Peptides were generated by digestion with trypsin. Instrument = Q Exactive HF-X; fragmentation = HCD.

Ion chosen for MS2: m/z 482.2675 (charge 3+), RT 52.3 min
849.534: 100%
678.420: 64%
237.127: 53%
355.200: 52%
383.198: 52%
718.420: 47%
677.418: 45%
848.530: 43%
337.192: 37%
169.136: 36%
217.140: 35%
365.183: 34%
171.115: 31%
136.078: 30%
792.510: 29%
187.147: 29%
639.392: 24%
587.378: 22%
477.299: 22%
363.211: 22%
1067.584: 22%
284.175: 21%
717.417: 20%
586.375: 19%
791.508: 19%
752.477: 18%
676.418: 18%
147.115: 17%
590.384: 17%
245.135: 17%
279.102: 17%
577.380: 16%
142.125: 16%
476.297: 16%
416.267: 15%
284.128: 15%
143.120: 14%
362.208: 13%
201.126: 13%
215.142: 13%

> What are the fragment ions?
136.078 imm(Y)
147.115 y1
187.147 a2
215.142 b2
284.175 y2
639.392 y5
752.477 y6
1067.584 y9

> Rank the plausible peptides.
- ITYDEAIELLHK, 99%

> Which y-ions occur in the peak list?
y1, y2, y5, y6 and y9.